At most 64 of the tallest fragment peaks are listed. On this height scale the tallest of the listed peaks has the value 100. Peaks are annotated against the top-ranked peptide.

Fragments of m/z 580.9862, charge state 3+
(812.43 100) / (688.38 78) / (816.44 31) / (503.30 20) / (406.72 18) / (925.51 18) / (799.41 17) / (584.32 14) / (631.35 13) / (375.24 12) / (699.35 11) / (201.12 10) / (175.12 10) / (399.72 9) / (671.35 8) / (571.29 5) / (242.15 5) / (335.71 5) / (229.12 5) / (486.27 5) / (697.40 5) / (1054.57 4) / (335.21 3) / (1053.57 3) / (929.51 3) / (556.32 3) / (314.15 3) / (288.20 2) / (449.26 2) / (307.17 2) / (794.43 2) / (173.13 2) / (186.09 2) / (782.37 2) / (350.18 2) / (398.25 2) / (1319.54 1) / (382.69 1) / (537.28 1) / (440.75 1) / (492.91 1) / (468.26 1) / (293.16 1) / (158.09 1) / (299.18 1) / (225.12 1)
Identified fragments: y1 +R (175.12) | y2 +L (288.20) | y3 +S (375.24) | y4 +Q (503.30) | y5 +Q (631.35) | y6 +G (688.38) | y7 +Q (816.44) | y1-NH3 (158.09) | y4-NH3 (486.27) | y5-H2O++ (307.17) | y6-NH3 (671.35) | y7-NH3 (799.41) | y7-H2O++ (399.72) | SL-CO internal (173.13) | QG internal (186.09) | SL internal (201.12) | ID internal (229.12) | IQ internal (242.15) | QGQ internal (314.15)
Proposed peptide: (ac)-KVKGEIDIQGQQSLR
Confidence in the match: highly likely
Mods: acetylation on the N-terminus | Formula: C74H129N23O25 | Monoisotopic mass: 1739.9530 Da | Precursor mass error: -9.3 ppm | Matched intensity: 53% | Backbone bonds with an ion: 7 of 14 | Protein match: Ras association domain-containing protein 8 (RASSF8, Q8NHQ8) | Measured neutral mass: 1739.937 Da

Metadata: This sample is of Homo sapiens origin. Peptides were fragmented with HCD.